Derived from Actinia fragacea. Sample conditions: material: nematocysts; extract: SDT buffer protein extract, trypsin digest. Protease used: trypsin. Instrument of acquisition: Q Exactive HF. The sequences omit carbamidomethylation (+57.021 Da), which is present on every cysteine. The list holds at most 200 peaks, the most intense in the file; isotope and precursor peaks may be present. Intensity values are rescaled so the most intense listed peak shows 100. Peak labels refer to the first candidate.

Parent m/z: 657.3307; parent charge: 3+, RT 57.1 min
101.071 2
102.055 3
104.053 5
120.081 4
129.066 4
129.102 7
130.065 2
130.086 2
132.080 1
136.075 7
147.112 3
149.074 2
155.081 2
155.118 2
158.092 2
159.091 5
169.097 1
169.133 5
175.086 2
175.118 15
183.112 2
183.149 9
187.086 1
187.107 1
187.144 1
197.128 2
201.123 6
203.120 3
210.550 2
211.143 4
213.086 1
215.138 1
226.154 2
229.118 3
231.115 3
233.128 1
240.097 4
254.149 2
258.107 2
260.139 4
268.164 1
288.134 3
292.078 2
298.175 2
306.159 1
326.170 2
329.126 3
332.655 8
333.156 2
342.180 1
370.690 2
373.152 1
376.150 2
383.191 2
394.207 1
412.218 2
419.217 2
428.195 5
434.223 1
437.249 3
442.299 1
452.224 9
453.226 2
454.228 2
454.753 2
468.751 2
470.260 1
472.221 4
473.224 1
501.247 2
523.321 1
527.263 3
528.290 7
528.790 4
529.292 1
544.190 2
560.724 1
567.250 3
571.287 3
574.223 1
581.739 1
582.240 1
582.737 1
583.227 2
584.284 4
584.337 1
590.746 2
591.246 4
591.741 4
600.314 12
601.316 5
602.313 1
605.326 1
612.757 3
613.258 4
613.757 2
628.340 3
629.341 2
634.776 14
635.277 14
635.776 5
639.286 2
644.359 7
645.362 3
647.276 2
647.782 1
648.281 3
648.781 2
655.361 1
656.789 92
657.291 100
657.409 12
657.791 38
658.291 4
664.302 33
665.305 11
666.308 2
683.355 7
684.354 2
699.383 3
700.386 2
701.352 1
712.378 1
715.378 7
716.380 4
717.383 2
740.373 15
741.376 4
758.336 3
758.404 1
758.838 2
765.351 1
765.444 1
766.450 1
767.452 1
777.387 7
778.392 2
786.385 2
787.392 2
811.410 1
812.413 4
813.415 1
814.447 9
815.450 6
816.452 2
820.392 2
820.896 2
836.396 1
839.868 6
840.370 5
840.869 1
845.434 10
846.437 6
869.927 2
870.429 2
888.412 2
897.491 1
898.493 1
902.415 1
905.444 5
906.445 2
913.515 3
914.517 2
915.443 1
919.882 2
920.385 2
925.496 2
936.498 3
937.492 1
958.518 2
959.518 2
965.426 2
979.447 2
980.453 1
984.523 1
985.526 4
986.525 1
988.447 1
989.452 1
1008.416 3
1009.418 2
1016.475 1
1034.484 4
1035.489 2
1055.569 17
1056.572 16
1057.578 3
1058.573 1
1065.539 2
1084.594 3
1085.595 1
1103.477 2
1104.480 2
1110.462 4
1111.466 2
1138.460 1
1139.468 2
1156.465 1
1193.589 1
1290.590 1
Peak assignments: imm Q 101.071 | imm E 102.055 | imm Y 136.075 | y1-17 158.092 | y1 175.118 | internal-VGP 254.149 | internal-PAV 268.164 | internal-PVE 326.170 | b3 329.126 | y5^2+ 332.655 | y5^2+ isotope 333.156 | internal-PDY 376.150 | internal-GPVE 383.191 | b4 428.195 | y3 452.224 | y3 isotope 453.226 | internal-PVEQ 454.228 | internal-VEQL 470.260 | internal-PAVVGV 523.321 | b5 527.263 | y4 567.250 | b6 584.284 | y5-17 647.276 | a7 655.361 | y5 664.302 | y5 isotope 665.305 | y5 2nd isotope 666.308 | b7 683.355 | b7 isotope 684.354 | a8 712.378 | b8 740.373 | b8 isotope 741.376 | y6 777.387 | y6 isotope 778.392 | y7-17 888.412 | y7 905.444 | y7 isotope 906.445 | b10 936.498 | y8-18 1016.475 | y8 1034.484 | y8 isotope 1035.489 | b11 1065.539 | b12 1193.589
Best match: CPAVVGVGPVEQLPDYNR 99%
PTMs: only the fixed ones; Elemental formula: C86H136N24O27S; Calculated monoisotopic mass: 1968.9727 Da; Precursor error: -1.3 ppm; Bonds covered: 13 of 17; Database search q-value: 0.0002; Measured neutral mass: 1968.970 Da; Stretches of unproven order: C1-A3, P9-V10, Y16-N17
Likely co-fragmented peptide: YKELAPYDSDWYYVR (3+), giving y3 437.249 | y4 600.314 | b5 605.326 | y7 988.447 | y8 1103.477